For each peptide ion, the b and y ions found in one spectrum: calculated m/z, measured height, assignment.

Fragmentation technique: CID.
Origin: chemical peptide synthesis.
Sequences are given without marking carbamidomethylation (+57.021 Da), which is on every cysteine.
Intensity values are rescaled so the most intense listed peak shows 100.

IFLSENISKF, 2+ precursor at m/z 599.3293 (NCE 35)
- m/z = 261.160 rel = 45 ann = b(2)
- m/z = 294.181 rel = 14 ann = y(2)
- m/z = 374.244 rel = 18 ann = b(3)
- m/z = 381.213 rel = 25 ann = y(3)
- m/z = 461.276 rel = 5 ann = b(4)
- m/z = 469.253 rel = 6 ann = y(8) 2+
- m/z = 494.297 rel = 6 ann = y(4)
- m/z = 516.790 rel = 33 ann = b(9) 2+
- m/z = 542.787 rel = 5 ann = y(9) 2+
- m/z = 590.318 rel = 22 ann = b(5)
- m/z = 608.340 rel = 7 ann = y(5)
- m/z = 704.361 rel = 7 ann = b(6)
- m/z = 737.383 rel = 10 ann = y(6)
- m/z = 817.445 rel = 30 ann = b(7)
- m/z = 824.415 rel = 52 ann = y(7)
- m/z = 904.477 rel = 32 ann = b(8)
- m/z = 937.499 rel = 100 ann = y(8)
- m/z = 1032.572 rel = 48 ann = b(9)
- m/z = 1084.567 rel = 7 ann = y(9)

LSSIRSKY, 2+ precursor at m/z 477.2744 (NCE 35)
- m/z = 182.081 rel = 26 ann = y(1)
- m/z = 201.123 rel = 30 ann = b(2)
- m/z = 288.155 rel = 2 ann = b(3)
- m/z = 310.176 rel = 4 ann = y(2)
- m/z = 333.700 rel = 2 ann = y(5) 2+
- m/z = 377.216 rel = 52 ann = y(6) 2+
- m/z = 386.737 rel = 42 ann = b(7) 2+
- m/z = 397.208 rel = 8 ann = y(3)
- m/z = 401.239 rel = 1 ann = b(4)
- m/z = 420.732 rel = 100 ann = y(7) 2+
- m/z = 553.309 rel = 18 ann = y(4)
- m/z = 557.341 rel = 14 ann = b(5)
- m/z = 644.373 rel = 7 ann = b(6)
- m/z = 666.393 rel = 20 ann = y(5)
- m/z = 753.425 rel = 85 ann = y(6)
- m/z = 772.468 rel = 44 ann = b(7)
- m/z = 840.457 rel = 34 ann = y(7)

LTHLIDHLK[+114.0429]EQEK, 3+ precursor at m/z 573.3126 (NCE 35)
- m/z = 215.139 rel = 3 ann = b(2)
- m/z = 352.198 rel = 14 ann = b(3)
- m/z = 404.214 rel = 3 ann = y(3)
- m/z = 415.730 rel = 14 ann = b(7) 2+
- m/z = 444.743 rel = 24 ann = y(6) 2+
- m/z = 465.282 rel = 10 ann = b(4)
- m/z = 472.272 rel = 10 ann = b(8) 2+
- m/z = 513.272 rel = 21 ann = y(7) 2+
- m/z = 533.257 rel = 14 ann = y(4)
- m/z = 593.341 rel = 7 ann = b(9) 2+
- m/z = 627.328 rel = 55 ann = y(9) 2+
- m/z = 657.862 rel = 7 ann = b(10) 2+
- m/z = 683.870 rel = 100 ann = y(10) 2+
- m/z = 693.393 rel = 7 ann = b(6)
- m/z = 721.891 rel = 3 ann = b(11) 2+
- m/z = 752.399 rel = 52 ann = y(11) 2+
- m/z = 775.394 rel = 21 ann = y(5)
- m/z = 786.412 rel = 10 ann = b(12) 2+
- m/z = 802.923 rel = 17 ann = y(12) 2+
- m/z = 830.452 rel = 7 ann = b(7)
- m/z = 888.479 rel = 10 ann = y(6)

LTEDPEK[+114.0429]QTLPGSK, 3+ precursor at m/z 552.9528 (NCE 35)
- m/z = 215.139 rel = 12 ann = b(2)
- m/z = 344.182 rel = 1 ann = b(3)
- m/z = 365.708 rel = 2 ann = y(7) 2+
- m/z = 388.219 rel = 28 ann = y(4)
- m/z = 459.209 rel = 22 ann = b(4)
- m/z = 464.225 rel = 9 ann = b(7) 2+
- m/z = 486.777 rel = 12 ann = y(8) 2+
- m/z = 501.303 rel = 12 ann = y(5)
- m/z = 528.254 rel = 18 ann = b(8) 2+
- m/z = 578.778 rel = 5 ann = b(9) 2+
- m/z = 599.825 rel = 78 ann = y(10) 2+
- m/z = 602.351 rel = 18 ann = y(6)
- m/z = 635.320 rel = 5 ann = b(10) 2+
- m/z = 657.338 rel = 10 ann = y(11) 2+
- m/z = 685.304 rel = 7 ann = b(6)
- m/z = 721.860 rel = 100 ann = y(12) 2+
- m/z = 730.409 rel = 10 ann = y(7)
- m/z = 755.873 rel = 1 ann = b(13) 2+
- m/z = 772.384 rel = 40 ann = y(13) 2+
- m/z = 927.442 rel = 2 ann = b(7)
- m/z = 1055.500 rel = 2 ann = b(8)